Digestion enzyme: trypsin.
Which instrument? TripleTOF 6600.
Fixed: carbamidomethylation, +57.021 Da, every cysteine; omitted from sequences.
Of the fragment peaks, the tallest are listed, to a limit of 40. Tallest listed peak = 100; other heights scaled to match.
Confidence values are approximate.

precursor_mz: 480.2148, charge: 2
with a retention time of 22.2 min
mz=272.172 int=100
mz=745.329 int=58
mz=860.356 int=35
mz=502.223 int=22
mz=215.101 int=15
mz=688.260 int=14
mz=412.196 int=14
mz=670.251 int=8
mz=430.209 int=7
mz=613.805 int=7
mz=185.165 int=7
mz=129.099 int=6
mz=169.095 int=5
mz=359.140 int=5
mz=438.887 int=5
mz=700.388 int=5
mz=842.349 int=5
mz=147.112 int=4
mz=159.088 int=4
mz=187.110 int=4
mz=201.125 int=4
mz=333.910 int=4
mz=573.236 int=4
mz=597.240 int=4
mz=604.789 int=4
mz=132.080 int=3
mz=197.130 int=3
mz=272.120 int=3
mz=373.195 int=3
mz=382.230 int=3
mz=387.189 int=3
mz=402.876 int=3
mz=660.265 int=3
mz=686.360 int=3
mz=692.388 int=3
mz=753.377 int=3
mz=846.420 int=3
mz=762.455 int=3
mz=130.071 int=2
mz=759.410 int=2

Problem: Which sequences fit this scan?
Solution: VDGWDDPR (prob. 99%)

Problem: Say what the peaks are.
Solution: y2 = 272.172, y6 = 745.329, y7 = 860.356, y4 = 502.223, b2 = 215.101, b6 = 688.260, b6-H2O = 670.251, y7-H2O = 842.349, a2 = 187.110, b5 = 573.236, b3 = 272.120, a6 = 660.265

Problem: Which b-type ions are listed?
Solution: b2, b3, b5 and b6.

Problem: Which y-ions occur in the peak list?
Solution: y2, y4, y6 and y7.